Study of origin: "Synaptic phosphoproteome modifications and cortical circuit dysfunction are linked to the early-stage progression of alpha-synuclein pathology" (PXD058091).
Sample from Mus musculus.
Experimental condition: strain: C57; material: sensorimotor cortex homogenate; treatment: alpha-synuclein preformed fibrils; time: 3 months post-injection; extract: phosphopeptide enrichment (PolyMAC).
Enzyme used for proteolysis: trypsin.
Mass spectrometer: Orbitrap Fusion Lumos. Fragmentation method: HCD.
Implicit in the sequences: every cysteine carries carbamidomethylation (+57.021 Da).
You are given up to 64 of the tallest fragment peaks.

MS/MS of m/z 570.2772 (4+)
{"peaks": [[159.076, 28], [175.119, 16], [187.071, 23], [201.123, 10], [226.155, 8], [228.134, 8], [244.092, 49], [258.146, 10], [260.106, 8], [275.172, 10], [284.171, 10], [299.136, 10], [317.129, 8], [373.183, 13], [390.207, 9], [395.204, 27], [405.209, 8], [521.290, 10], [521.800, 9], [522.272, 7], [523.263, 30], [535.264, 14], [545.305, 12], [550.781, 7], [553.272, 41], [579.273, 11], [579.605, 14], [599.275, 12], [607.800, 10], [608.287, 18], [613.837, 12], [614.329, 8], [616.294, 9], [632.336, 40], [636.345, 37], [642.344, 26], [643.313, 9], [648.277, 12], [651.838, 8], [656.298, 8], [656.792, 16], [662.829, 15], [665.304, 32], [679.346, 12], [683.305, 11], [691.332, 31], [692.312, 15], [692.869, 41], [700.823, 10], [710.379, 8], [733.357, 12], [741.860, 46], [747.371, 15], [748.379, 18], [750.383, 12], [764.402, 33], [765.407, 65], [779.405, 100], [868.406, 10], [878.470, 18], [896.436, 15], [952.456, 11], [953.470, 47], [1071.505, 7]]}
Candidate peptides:
1) ESRPT[+79.9663]PPKGANNAVFSGNVQK (confidence 0.90)
Chemical formula: C94H153N30O34P; Intensity explained: 38%; Protein: BTB domain containing 8 (Btbd8, Q3TEG0); Protein positions: 423-443; Neutral mass: 2277.080 Da; Order not fixed by the main ion series: E1-R3, P4-N11, G17-V19, Q20-K21
Identified fragments:
779.405: y7
953.470: y18++
553.272: b5-H3PO4
632.336: y6
665.304: b12++
878.470: y8
608.287: b11++
656.792: b12-NH3++
896.436: y17-NH3++
692.312: b13-NH3++
747.371: b7-H3PO4
373.183: b3
545.305: y5
599.275: b11-H2O++
275.172: y2
258.146: y2-NH3
700.823: b13++
390.207: y7++
651.838: b13-H3PO4++
656.298: b12-H2O++
317.129: b5-H2O++
614.329: y6-H2O
Probably mixed in: DAGMQLQGYR (2+), giving y1 175.119, b2 187.071, b3 244.092, y3 395.204, y4 523.263, y5 636.345, y6 764.402